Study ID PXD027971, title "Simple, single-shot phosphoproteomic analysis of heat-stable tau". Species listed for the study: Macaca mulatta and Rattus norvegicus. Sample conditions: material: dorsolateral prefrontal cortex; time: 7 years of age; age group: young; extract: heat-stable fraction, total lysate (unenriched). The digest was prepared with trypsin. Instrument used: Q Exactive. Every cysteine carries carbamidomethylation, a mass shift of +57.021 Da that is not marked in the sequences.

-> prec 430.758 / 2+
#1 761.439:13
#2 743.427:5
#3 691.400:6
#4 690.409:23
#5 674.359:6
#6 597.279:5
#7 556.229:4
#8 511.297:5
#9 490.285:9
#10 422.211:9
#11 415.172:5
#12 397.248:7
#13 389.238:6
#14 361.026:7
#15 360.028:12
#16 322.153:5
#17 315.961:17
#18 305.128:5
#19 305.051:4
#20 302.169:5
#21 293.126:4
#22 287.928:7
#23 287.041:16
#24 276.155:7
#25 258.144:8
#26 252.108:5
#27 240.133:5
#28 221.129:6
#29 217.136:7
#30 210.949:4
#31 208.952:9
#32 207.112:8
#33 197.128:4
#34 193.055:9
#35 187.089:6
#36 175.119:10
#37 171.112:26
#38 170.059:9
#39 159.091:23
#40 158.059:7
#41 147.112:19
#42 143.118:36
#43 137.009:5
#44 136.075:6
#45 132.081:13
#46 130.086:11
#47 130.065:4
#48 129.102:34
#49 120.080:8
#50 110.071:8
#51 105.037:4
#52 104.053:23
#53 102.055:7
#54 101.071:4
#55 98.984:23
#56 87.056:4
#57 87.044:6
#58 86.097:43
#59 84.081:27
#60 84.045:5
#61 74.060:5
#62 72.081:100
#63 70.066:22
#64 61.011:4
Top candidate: VASLTLEK
Est. probability: 99%
Modifications: none | Elemental formula: C38H69N9O13 | Calculated mass: 859.5015 Da | Matched intensity: 49% | Bonds covered: 7 of 7 | Observed mass: 859.501 Da | Stretches of unproven order: none
Annotation:
#1 761.439:13 = y7+
#2 743.427:5 = y7-H2O+
#3 691.400:6 = unknown
#4 690.409:23 = unknown
#5 674.359:6 = unknown
#6 597.279:5 = unknown
#7 556.229:4 = unknown
#8 511.297:5 = unknown
#9 490.285:9 = y4+
#10 422.211:9 = unknown
#11 415.172:5 = unknown
#12 397.248:7 = unknown
#13 389.238:6 = y3+
#14 361.026:7 = unknown
#15 360.028:12 = unknown
#16 322.153:5 = unknown
#17 315.961:17 = unknown
#18 305.128:5 = unknown
#19 305.051:4 = unknown
#20 302.169:5 = internal SLT
#21 293.126:4 = unknown
#22 287.928:7 = unknown
#23 287.041:16 = unknown
#24 276.155:7 = y2+
#25 258.144:8 = b3+
#26 252.108:5 = unknown
#27 240.133:5 = b3-H2O+
#28 221.129:6 = unknown
#29 217.136:7 = unknown
#30 210.949:4 = unknown
#31 208.952:9 = unknown
#32 207.112:8 = unknown
#33 197.128:4 = unknown
#34 193.055:9 = unknown
#35 187.089:6 = unknown
#36 175.119:10 = unknown
#37 171.112:26 = b2+
#38 170.059:9 = unknown
#39 159.091:23 = unknown
#40 158.059:7 = unknown
#41 147.112:19 = y1+
#42 143.118:36 = a2+
#43 137.009:5 = unknown
#44 136.075:6 = unknown
#45 132.081:13 = unknown
#46 130.086:11 = y1-NH3+
#47 130.065:4 = unknown
#48 129.102:34 = y1-H2O+
#49 120.080:8 = unknown
#50 110.071:8 = unknown
#51 105.037:4 = unknown
#52 104.053:23 = unknown
#53 102.055:7 = immonium E
#54 101.071:4 = unknown
#55 98.984:23 = unknown
#56 87.056:4 = unknown
#57 87.044:6 = unknown
#58 86.097:43 = immonium L/I
#59 84.081:27 = immonium K-NH3
#60 84.045:5 = immonium E-H2O
#61 74.060:5 = immonium T
#62 72.081:100 = immonium V
#63 70.066:22 = unknown
#64 61.011:4 = unknown